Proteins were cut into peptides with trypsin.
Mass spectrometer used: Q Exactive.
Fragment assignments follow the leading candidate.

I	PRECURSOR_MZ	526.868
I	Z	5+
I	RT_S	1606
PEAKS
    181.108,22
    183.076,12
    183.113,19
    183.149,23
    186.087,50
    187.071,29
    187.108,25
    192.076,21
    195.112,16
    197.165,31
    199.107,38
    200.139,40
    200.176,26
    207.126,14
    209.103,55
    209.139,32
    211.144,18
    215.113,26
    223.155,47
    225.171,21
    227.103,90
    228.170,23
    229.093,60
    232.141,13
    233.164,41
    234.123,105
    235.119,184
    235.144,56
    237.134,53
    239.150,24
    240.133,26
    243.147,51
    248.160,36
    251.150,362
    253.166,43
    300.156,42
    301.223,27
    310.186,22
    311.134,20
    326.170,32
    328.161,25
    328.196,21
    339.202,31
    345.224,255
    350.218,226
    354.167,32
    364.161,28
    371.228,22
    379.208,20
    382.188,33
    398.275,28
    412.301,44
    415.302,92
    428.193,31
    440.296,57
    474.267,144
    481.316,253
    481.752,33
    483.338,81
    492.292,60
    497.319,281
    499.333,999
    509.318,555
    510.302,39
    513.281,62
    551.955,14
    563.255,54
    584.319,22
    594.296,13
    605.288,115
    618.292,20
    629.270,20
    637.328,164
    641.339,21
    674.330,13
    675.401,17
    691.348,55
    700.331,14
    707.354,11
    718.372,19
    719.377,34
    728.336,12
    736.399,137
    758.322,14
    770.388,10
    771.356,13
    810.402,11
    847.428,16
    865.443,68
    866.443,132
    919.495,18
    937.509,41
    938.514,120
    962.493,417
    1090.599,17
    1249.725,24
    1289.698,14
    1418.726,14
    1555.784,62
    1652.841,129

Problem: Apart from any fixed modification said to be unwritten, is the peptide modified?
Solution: No reportable modification.

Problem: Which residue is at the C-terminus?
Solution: G, glycine.

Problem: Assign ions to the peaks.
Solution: 232.14 (y2+), 345.22 (y3+), 474.27 (y4+), 637.33 (y5+), 736.40 (y6+), 865.44 (y7+), 962.49 (y8+), 481.75 (y8++), 1418.73 (y12+), 1555.78 (y13+), 1652.84 (y14+), 251.15 (b2+), 350.22 (b3+), 513.28 (b4+), 584.32 (b5+), 641.34 (b6+), 770.39 (b7+), 215.11 (y2-NH3+), 328.20 (y3-NH3+), 719.38 (y6-NH3+), 847.43 (y7-H2O+), 223.16 (a2+), 326.17 (internal PEV), 364.16 (internal PHE), 563.26 (internal PHEAQ), 691.35 (internal PHEAQK)

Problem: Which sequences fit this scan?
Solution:
- LHVYAGEAHPHEAQKPEVYELRG: confident, 99%

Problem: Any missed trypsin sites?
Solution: 1 (after R22).